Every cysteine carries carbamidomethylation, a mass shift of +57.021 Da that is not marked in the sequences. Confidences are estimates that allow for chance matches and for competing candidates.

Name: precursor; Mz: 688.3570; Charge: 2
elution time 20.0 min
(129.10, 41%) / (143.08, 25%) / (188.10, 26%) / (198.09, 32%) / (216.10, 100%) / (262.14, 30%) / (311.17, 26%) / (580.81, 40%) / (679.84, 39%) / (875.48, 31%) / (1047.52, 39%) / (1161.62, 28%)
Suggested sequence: NTLGDSEK[+42.0470]GVADK, 0.35
What each peak is:
262.14: y2
875.48: y8
1047.52: y10
580.81: y11++
216.10: b2
129.10: y1-H2O
198.09: b2-H2O
311.17: b3-H2O
188.10: a2
679.84: precursor-NH3++

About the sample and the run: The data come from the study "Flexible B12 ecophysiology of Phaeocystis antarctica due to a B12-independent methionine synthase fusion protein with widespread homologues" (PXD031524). Biological source: Phaeocystis antarctica. Protease for the digest: trypsin. Source instrument: Q Exactive.